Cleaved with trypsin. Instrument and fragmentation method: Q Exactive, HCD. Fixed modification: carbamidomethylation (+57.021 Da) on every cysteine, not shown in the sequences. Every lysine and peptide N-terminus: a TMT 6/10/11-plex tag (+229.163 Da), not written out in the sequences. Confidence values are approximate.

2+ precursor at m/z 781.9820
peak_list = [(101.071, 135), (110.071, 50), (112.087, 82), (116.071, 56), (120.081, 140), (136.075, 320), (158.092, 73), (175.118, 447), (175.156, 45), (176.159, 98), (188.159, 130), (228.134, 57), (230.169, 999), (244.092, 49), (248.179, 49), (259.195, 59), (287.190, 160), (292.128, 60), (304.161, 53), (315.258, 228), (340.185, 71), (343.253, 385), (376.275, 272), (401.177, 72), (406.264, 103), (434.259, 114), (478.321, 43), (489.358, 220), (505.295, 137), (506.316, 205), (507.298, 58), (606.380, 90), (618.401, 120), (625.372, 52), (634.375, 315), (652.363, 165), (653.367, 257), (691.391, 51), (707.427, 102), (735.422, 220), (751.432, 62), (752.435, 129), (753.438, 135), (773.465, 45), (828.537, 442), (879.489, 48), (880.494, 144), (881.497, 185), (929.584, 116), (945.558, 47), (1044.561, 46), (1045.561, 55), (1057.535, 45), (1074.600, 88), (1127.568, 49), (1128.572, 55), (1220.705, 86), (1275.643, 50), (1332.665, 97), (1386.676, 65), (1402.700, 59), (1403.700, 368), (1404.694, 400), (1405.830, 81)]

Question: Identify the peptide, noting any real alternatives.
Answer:
#1 LYQTPLELK (99%)

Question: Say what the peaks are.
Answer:
* 101.071 = immonium Q
* 136.075 = immonium Y
* 230.169 = cleaved tag
* 315.258 = a(1)
* 340.185 = internal PLE
* 343.253 = b(1)
* 376.275 = y(1)
* 478.321 = a(2)
* 489.358 = y(2)
* 506.316 = b(2)
* 606.380 = a(3)
* 618.401 = y(3)
* 634.375 = b(3)
* 707.427 = a(4)
* 735.422 = b(4)
* 773.465 = parent-NH3^2
* 828.537 = y(5)
* 929.584 = y(6)
* 945.558 = b(6)
* 1074.600 = b(7)
* 1220.705 = y(8)

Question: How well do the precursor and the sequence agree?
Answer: The error is +0.6 ppm relative to the theoretical m/z of 781.9815.

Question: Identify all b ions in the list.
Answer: b1, b2, b3, b4, b6 and b7.

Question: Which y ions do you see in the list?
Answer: y1, y2, y3, y5, y6 and y8.

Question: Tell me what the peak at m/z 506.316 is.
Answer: m/z 506.316, ion b(2), the first 2 residues (LY), charge 1+.